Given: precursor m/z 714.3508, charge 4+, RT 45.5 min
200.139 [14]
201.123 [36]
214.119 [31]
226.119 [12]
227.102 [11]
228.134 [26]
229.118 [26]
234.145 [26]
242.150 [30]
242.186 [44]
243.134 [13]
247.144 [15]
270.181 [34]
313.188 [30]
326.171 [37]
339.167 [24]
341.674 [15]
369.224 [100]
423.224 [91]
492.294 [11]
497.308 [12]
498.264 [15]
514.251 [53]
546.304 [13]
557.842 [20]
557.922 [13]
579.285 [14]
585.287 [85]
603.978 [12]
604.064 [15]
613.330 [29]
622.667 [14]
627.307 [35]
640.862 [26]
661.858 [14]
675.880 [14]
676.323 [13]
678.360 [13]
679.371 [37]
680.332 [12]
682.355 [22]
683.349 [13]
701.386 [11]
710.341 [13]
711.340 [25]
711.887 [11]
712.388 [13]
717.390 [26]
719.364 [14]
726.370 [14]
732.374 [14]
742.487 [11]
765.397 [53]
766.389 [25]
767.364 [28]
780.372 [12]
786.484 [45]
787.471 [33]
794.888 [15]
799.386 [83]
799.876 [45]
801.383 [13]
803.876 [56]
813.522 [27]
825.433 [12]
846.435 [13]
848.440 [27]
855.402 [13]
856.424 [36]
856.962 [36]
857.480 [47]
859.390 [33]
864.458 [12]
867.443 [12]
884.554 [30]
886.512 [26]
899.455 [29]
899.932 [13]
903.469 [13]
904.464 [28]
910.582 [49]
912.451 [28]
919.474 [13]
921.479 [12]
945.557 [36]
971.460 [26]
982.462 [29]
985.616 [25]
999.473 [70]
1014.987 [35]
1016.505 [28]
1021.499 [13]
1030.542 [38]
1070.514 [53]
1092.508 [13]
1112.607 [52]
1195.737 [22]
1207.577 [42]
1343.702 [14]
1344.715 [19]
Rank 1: (cam)-IVEDAPPIDLQAEAQHASGEVEEPPR 40%
Observed mass: 2853.374 Da
Marked peaks:
369.224 y3
498.264 y4
627.307 y5
726.370 y6
912.451 y8
999.473 y9
1070.514 y10
1207.577 y11
803.876 y15^2+
270.181 b2
514.251 b4
585.287 b5
859.390 y16-NH3^2+
242.186 a2
313.188 internal LQA
326.171 internal PID
423.224 internal PPID

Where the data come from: The sample material stems from Homo sapiens. Sample conditions: strain: HEK293T; material: cells; treatment: paclitaxel (mitotic arrest); time: mitosis; medium: DMEM with 10% fetal bovine serum; extract: anti-FLAG immunoprecipitation, in-gel digest. Enzyme: trypsin. Recorded with HCD fragmentation (instrument: Q Exactive HF).